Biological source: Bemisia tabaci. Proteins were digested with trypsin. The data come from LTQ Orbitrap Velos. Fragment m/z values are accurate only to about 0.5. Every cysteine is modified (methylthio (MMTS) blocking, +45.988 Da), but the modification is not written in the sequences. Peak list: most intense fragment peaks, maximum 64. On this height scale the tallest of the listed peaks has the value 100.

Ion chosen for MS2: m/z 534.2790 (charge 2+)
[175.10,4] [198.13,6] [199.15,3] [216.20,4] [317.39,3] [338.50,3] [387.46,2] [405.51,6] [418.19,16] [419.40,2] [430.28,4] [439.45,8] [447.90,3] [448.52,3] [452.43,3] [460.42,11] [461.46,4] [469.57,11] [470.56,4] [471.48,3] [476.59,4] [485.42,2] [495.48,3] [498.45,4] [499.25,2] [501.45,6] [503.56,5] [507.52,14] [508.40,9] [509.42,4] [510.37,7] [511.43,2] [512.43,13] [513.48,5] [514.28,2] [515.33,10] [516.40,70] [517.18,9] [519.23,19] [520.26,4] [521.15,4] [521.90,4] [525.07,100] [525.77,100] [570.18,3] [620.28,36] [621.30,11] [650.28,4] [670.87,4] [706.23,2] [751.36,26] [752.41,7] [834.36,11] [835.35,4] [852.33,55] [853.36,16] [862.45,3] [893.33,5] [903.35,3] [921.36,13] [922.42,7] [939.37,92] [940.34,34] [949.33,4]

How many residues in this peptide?
The peptide is 10 residues long.

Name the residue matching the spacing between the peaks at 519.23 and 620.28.
Gap of 101.05 observed, consistent with residue mass 101.05 for threonine (T).

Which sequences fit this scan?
{"KSTMTTTAAR": "99%"}

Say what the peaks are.
- 175.10: y1
- 198.13: b2-H2O
- 216.20: b2
- 418.19: y4
- 430.28: b4-H2O
- 519.23: y5
- 520.26: y5 iso1
- 525.77: precursor-H2O^2
- 620.28: y6
- 621.30: y6 iso1
- 650.28: b6
- 751.36: y7 or b7
- 834.36: y8-H2O
- 852.33: y8
- 853.36: y8 iso1
- 893.33: b9
- 921.36: y9-H2O
- 939.37: y9
- 940.34: y9 iso1

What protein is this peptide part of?
Protein transport protein Sec61 subunit beta (BEMITA_LOCUS11528, A0A9P0F5I3), residues 34 to 43.